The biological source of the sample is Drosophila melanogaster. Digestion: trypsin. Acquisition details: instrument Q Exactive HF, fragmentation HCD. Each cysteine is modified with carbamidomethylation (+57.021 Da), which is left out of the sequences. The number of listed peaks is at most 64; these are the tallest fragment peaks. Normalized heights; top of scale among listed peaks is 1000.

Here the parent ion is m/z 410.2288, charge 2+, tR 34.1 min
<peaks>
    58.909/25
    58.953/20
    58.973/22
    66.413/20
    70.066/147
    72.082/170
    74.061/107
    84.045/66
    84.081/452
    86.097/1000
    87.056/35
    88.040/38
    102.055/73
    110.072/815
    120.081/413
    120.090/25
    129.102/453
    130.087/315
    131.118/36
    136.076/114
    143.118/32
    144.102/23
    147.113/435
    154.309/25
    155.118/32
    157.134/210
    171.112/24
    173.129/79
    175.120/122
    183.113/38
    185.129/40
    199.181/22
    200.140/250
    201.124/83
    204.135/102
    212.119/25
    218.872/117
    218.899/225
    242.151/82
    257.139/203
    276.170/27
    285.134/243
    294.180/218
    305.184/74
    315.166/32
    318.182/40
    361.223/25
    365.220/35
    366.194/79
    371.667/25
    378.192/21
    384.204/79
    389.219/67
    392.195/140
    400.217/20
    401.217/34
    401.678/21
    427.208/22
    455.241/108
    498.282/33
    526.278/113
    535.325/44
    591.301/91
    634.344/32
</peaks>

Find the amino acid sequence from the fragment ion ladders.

The precursor ion (m/z 410.2288, charge 2+) has a neutral mass of 818.443 Da.

y series, C-terminal residue first, counted from water plus a proton (19.018):
y1 147.113: +128.095 = K
y2 294.180: +147.067 = F
y3 365.220: +71.040 = A
y5 535.325: +170.105 = perhaps A + V, or G + L/I (order unknown)
From the final y ion to the full peptide (MH+): 284.13 = perhaps F + H (order unknown)

b ions in order from the N-terminus, measured from a proton (1.007):
b2 285.134: +284.127 = perhaps F + H (order unknown)
b3 384.204: +99.070 = V
b4 455.241: +71.037 = A
b5 526.278: +71.037 = A
Whole peptide (MH+, less water) minus the last b ion: 275.16 = perhaps F + K (order unknown)

Result: (284.127 Da)VAAFK, incomplete where a mass is shown.

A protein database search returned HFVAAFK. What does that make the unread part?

- HF: calculated 284.127, observed 284.127
The peptide's calculated mass is 818.444 Da.

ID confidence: 0.99
Marked peaks:
m/z 72.082: imm(V)
m/z 84.081: imm(K-NH3)
m/z 110.072: imm(H)
m/z 120.081: imm(F)
m/z 129.102: y1-H2O
m/z 130.087: y1-NH3
m/z 143.118: int. VA-CO
m/z 147.113: y1
m/z 171.112: int. VA
m/z 242.151: int. VAA
m/z 257.139: a2
m/z 276.170: y2-H2O
m/z 285.134: b2
m/z 294.180: y2
m/z 318.182: int. FVA
m/z 365.220: y3
m/z 366.194: b3-H2O
m/z 384.204: b3
m/z 389.219: int. FVAA
m/z 455.241: b4
m/z 498.282: a5
m/z 526.278: b5
m/z 535.325: y5